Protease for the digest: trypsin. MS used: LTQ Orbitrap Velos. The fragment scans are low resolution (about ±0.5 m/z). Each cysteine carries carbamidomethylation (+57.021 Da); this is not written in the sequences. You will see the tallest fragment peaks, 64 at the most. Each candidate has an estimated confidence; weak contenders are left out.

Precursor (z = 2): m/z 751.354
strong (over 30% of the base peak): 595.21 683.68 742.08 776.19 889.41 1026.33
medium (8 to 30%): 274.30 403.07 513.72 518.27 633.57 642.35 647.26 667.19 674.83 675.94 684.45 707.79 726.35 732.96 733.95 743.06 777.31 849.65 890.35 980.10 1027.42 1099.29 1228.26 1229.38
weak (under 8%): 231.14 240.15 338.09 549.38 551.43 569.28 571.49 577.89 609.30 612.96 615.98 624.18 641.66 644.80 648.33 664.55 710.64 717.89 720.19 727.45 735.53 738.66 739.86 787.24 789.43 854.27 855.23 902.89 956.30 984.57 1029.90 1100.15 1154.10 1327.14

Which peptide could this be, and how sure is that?
SMEKHIEEDEVR, very high, 99%

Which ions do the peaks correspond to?
274.30: y2; 403.07: y3; 513.72: y8++; 518.27: y4; 577.89: y9++; 595.21: b5-H2O; 642.35: y10++; 647.26: y5; 648.33: y5 isotope; 707.79: y11++; 726.35: b6; 727.45: b6 isotope; 742.08: parent-H2O++; 776.19: y6; 777.31: y6 isotope; 855.23: b7; 889.41: y7; 890.35: y7 isotope; 956.30: a8; 1026.33: y8; 1027.42: y8 isotope; 1099.29: b9; 1100.15: b9 isotope; 1228.26: b10; 1229.38: b10 isotope

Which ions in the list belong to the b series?
b6, b7, b9 and b10.

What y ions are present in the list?
y2, y3, y4, y5, y6, y7, y8, y9, y10 and y11.